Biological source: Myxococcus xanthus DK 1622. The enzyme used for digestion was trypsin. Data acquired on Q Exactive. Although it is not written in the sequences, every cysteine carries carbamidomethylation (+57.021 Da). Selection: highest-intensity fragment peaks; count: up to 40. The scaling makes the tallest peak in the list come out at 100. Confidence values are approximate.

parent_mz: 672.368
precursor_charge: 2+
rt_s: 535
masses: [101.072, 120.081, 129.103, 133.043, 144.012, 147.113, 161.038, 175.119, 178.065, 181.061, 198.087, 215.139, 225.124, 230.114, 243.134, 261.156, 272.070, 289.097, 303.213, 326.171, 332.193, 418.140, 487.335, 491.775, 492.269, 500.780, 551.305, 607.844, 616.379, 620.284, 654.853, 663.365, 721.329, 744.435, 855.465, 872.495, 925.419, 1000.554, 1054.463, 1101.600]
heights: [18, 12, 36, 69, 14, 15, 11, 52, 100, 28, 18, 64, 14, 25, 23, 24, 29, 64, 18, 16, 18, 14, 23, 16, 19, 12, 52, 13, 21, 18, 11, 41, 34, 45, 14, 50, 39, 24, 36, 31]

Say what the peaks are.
[(175.119, "y1"), (303.213, "y2"), (487.335, "y4"), (616.379, "y5"), (744.435, "y6"), (872.495, "y7"), (1000.554, "y8"), (500.780, "y8++"), (1101.600, "y9"), (551.305, "y9++"), (607.844, "y10++"), (243.134, "b2"), (855.465, "y7-NH3"), (491.775, "y8-H2O++"), (492.269, "y8-NH3++"), (225.124, "b2-H2O"), (326.171, "b3-H2O"), (215.139, "a2"), (663.365, "p-H2O++"), (230.114, "internal-TQ"), (101.072, "imm Q")]

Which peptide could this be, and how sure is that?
{"ELTQQQEALKR": 0.99}